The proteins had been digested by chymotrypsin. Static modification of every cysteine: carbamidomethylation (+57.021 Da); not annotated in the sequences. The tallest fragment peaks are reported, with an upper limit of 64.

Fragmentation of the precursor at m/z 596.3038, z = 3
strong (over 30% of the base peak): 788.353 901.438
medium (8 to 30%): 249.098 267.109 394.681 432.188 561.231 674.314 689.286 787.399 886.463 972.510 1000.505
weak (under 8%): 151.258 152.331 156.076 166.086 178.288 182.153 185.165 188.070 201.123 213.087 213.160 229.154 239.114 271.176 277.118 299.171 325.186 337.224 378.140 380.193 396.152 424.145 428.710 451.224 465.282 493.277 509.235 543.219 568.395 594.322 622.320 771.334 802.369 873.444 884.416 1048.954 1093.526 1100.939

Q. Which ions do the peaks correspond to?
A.
y1 +F	166.086
y3 +HE	432.188
y4 +E	561.231
y5 +I	674.314
y6 +I	787.399
y7 +V	886.463
b7	788.353
b7^2	394.681
b8 +L	901.438
b8^2	451.224
b9 +V	1000.505
y2-18	277.118
y4-18	543.219
b7-17	771.334
b8-17	884.416
a8	873.444
a9	972.510
internal-LV-28	185.165
internal-LV	213.160
internal-EH-28	239.114
internal-EH-18	249.098
internal-EH	267.109
internal-EHE-18	378.140
internal-IEH	380.193
internal-EHE	396.152
internal-IIEH	493.277
internal-IEHE	509.235

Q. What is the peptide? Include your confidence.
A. VSRSENDLVIIEHEF
Certainty: 99%

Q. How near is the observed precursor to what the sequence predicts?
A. Against the calculated m/z of 596.3039, the error is -0.1 ppm.